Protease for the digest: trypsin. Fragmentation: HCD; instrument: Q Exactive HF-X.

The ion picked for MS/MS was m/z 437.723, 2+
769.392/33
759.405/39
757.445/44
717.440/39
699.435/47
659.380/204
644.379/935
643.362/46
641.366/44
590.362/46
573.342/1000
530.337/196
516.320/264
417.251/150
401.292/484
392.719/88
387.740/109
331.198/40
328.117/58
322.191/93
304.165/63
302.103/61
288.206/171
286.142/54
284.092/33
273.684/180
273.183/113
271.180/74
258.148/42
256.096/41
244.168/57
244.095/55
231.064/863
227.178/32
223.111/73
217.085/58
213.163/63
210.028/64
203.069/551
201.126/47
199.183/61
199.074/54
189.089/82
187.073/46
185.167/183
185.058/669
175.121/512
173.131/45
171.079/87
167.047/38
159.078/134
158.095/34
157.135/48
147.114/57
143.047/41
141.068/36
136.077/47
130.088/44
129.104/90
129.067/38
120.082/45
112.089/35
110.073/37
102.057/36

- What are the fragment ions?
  {"y1 +R": 175.121, "y2 +L": 288.206, "y3 +I": 401.292, "y4 +D": 516.320, "y5 +G": 573.342, "y6 +A": 644.379, "y7 +D": 759.405, "b2 +DD": 231.064, "b3 +A": 302.103, "y1-NH3": 158.095, "y2-NH3": 271.180, "b3-H2O": 284.092, "a2": 203.069, "internal AG": 129.067, "internal DA-CO": 159.078, "internal DA": 187.073, "internal IL-CO": 199.183, "internal IL": 227.178, "internal DAG": 244.095, "internal GDI": 286.142, "imm R-NH3": 112.089}

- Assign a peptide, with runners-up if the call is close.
  1. DDAGDILR (0.99)

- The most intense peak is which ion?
  The ion y5 gives the peak at m/z 573.342; it corresponds to the last 5 residues (GDILR), charge 1+.

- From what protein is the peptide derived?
  Alpha-glucosidase (KIJ07_08160, A0ABS7V4R3, Leuconostoc gelidum), residues 540 to 547 (not unique: other genes encoding it, 2).

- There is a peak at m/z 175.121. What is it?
  The ion observed at m/z 175.121 is y1. It represents the last residue (R), charge 1+.

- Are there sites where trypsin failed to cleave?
  Zero.